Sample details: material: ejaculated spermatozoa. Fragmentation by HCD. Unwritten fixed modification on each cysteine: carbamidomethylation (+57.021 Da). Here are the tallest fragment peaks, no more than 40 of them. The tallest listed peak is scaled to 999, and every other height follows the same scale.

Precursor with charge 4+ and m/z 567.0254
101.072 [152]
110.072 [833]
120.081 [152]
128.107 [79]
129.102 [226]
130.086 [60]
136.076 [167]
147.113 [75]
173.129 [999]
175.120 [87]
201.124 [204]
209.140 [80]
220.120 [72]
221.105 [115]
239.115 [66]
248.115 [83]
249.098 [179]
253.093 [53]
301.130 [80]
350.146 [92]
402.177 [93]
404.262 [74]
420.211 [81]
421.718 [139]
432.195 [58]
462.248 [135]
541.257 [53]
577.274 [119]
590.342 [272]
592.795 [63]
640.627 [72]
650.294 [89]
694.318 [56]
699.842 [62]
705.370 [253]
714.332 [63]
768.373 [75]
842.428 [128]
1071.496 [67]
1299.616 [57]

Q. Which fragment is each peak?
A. 147.113 -> y1 | 404.262 -> y3 | 590.342 -> y4 | 705.370 -> y5 | 842.428 -> y6 | 421.718 -> y6++ | 1071.496 -> y8 | 592.795 -> y9++ | 1299.616 -> y10 | 699.842 -> y11++ | 768.373 -> y12++ | 201.124 -> b2 | 541.257 -> b9++ | 129.102 -> y1-H2O | 130.086 -> y1-NH3 | 173.129 -> a2 | 221.105 -> internal HT-H2O | 239.115 -> internal HT | 253.093 -> internal DH | 301.130 -> internal YH | 402.177 -> internal HTY | 101.072 -> immonium Q | 110.072 -> immonium H | 136.076 -> immonium Y

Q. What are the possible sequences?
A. SIQHTYHVDINDHDWTRK, probability 0.99